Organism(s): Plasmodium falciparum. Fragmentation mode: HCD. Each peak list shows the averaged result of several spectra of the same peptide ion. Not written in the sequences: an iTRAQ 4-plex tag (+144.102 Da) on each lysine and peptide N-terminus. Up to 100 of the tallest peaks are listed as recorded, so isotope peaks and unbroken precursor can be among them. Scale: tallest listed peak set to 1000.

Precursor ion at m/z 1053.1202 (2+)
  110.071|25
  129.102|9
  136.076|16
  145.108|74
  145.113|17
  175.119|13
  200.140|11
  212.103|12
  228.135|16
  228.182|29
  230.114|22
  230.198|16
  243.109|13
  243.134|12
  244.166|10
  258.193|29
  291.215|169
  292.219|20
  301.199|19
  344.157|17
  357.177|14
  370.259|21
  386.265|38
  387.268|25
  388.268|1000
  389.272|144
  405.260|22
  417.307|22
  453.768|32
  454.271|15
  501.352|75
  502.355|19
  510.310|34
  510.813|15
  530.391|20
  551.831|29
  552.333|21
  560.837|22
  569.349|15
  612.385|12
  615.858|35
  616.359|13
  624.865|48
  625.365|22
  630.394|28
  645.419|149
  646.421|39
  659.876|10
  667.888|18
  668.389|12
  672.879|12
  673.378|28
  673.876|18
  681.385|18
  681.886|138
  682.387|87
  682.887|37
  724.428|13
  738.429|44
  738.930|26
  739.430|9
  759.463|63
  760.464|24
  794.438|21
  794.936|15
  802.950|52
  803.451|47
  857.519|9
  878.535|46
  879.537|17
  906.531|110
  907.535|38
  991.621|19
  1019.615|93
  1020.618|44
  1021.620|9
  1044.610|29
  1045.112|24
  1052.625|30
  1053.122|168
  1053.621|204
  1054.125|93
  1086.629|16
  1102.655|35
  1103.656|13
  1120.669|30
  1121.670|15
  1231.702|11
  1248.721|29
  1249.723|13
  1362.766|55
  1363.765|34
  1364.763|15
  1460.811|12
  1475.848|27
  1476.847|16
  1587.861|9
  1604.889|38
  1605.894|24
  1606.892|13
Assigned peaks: 291.22 is y1 +K; 388.27 is y2 +P; 501.35 is y3 +I; 630.39 is y4 +E; 857.52 is y6 +NI; 1086.63 is y8 +TQ; 417.31 is b1 +K; 530.39 is b2 +L; 645.42 is b3 +D; 759.46 is b4 +N; 906.53 is b5 +F; 1019.62 is b6 +L; 1120.67 is b7 +T; 560.84 is b7++; 1248.72 is b8 +Q; 624.87 is b8++; 1362.77 is b9 +N; 681.89 is b9++; 1475.85 is b10 +I; 738.43 is b10++; 1604.89 is b11 +E; 802.95 is b11++; 370.26 is y2-H2O; 612.39 is y4-H2O; 1102.66 is b7-H2O; 551.83 is b7-H2O++; 1231.70 is b8-NH3; 615.86 is b8-H2O++; 672.88 is b9-H2O++; 673.38 is b9-NH3++; 1587.86 is b11-NH3; 794.44 is b11-NH3++; 878.54 is a5; 991.62 is a6; 1044.61 is precursor-NH3++; 1053.12 is precursor++; 200.14 is internal NI-CO; 212.10 is internal TQ-H2O; 228.14 is internal NI; 230.11 is internal TQ; 243.11 is internal QN; 243.13 is internal IE; 344.16 is internal TQN; 357.18 is internal NIE; 145.11 is whole tag; 292.22 is y1 isotope; 389.27 is y2 isotope; 502.36 is y3 isotope; 552.33 is b7-H2O++ isotope; 616.36 is b8-H2O++ isotope; 625.37 is b8++ isotope; 646.42 is b3 isotope; 673.88 is b9-NH3++ isotope; 682.39 is b9++ isotope; 682.89 is b9++ 2nd isotope; 738.93 is b10++ isotope; 739.43 is b10++ 2nd isotope; 760.46 is b4 isotope; 794.94 is b11-NH3++ isotope; 803.45 is b11++ isotope; 879.54 is a5 isotope; 907.54 is b5 isotope; 1020.62 is b6 isotope; 1021.62 is b6 2nd isotope; 1045.11 is precursor-NH3++ isotope; 1053.62 is precursor++ isotope; 1054.13 is precursor++ 2nd isotope; 1103.66 is b7-H2O isotope; 1121.67 is b7 isotope; 1249.72 is b8 isotope; 1363.77 is b9 isotope; 1364.76 is b9 2nd isotope; 1476.85 is b10 isotope; 1605.89 is b11 isotope; 1606.89 is b11 2nd isotope
Candidate peptides:
1. KLDNFLTQNIEIPK | 99%
Modifications: only the fixed ones
Molecular formula: C88[13C]9H161N22[15N]3O26
Monoisotopic mass: 2104.2258 Da
Cleavages seen: 13 of 13
Residues whose order the peaks leave open: none